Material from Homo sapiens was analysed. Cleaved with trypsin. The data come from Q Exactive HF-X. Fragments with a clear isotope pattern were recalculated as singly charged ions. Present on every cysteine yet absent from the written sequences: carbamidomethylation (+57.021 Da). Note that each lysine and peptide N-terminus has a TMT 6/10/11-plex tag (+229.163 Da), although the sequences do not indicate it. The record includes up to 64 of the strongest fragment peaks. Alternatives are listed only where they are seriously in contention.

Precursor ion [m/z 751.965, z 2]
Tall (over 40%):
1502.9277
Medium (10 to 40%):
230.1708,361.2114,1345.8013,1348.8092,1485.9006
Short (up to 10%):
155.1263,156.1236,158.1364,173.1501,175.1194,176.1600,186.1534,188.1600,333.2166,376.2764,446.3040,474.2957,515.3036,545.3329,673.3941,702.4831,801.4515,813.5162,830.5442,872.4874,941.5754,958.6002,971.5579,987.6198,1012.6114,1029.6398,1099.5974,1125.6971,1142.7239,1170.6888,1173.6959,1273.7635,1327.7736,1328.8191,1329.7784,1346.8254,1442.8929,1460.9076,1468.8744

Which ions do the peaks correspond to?
175.1194	y_1 +R
702.4831	y_4 +AVK
830.5442	y_5 +Q
958.6002	y_6 +Q
1029.6398	y_7 +A
1142.7239	y_8 +L
361.2114	b_1 +M
474.2957	b_2 +L
545.3329	b_3 +A
673.3941	b_4 +Q
801.4515	b_5 +Q
872.4874	b_6 +A
971.5579	b_7 +V
1328.8191	b_8 +K
813.5162	y_5-NH3
941.5754	y_6-NH3
1012.6114	y_7-NH3
1125.6971	y_8-NH3
333.2166	a_1
446.3040	a_2
1502.9277	precursor
230.1708	intact tag

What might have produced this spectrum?
MLAQQAVKR (confidence 0.99)

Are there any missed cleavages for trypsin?
Yes; the enzyme missed 1, after K8.

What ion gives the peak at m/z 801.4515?
m/z 801.4515 is assigned as b_5, that is, the first 5 residues (MLAQQ), charge 1+.

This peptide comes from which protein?
Dolichyl-diphosphooligosaccharide--protein glycosyltransferase subunit 2 (RPN2, P04844), residues 620 to 628.

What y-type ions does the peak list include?
y1, y4, y5, y6, y7 and y8.